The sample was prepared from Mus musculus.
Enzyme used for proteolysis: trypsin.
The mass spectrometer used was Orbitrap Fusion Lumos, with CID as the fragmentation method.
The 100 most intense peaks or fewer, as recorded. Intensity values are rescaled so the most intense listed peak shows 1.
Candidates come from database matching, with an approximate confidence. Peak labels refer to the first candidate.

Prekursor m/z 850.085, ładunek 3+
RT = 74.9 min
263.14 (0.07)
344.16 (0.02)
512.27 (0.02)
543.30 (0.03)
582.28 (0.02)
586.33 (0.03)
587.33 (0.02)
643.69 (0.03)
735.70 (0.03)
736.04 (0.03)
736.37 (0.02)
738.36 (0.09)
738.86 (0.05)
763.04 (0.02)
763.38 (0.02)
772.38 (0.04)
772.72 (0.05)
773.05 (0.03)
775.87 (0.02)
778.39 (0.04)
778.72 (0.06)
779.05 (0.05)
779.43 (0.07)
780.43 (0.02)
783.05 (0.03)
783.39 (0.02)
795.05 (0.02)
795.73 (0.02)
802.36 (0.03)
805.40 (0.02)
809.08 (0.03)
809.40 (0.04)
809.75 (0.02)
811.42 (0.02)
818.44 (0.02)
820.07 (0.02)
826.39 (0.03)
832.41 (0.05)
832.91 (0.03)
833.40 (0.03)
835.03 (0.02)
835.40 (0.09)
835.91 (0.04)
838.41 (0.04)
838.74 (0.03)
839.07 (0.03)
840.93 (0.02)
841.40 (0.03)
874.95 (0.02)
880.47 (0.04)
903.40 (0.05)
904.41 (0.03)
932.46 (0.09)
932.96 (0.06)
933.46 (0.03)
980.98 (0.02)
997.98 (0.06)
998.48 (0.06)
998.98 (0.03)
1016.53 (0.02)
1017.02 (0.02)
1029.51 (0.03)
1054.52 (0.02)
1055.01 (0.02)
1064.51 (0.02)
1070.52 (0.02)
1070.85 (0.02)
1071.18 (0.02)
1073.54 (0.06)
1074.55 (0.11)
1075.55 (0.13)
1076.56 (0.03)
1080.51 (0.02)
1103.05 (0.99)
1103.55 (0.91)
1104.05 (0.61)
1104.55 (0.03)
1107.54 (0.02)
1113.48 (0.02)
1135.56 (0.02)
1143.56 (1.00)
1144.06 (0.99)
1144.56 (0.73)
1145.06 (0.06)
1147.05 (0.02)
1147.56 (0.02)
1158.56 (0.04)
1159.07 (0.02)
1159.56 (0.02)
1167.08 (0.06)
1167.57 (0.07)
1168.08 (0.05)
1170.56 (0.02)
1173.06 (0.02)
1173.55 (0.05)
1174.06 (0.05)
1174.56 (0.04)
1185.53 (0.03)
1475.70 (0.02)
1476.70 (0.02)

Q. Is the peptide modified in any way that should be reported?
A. The answer is no.

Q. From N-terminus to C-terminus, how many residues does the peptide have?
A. The peptide has 23 residues.

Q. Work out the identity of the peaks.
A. 263.14 (y2 +PF); 1073.54 (y10); 1016.53 (y19^2+); 841.40 (b7); 582.28 (b10^2+ +PPQ); 1475.70 (b13 +PSQ); 738.36 (b13^2+); 835.40 (b15^2+ +PP); 932.46 (b17^2+ +PP); 980.98 (b18^2+ +P); 1029.51 (b19^2+ +P); 1143.56 (b21^2+ +PM); 738.86 (b13^2+ isotope); 835.91 (b15^2+ isotope); 932.96 (b17^2+ isotope); 933.46 (b17^2+ 2nd isotope); 1017.02 (y19^2+ isotope); 1144.06 (b21^2+ isotope); 1144.56 (b21^2+ 2nd isotope); 1145.06 (b21^2+ 3rd isotope); 1476.70 (b13 isotope)

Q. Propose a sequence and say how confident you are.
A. MEQQPARPPQPSQPPPPPPPMPF - 0.95

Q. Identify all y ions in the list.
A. y2, y10 and y19.

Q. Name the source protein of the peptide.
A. ELL-associated factor 1 (Eaf1, Q9D4C5), residues 123 to 145.

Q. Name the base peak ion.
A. What appears at m/z 1143.56 is b21^2+, namely the first 21 residues (MEQQPARPPQPSQPPPPPPPM), charge 2+.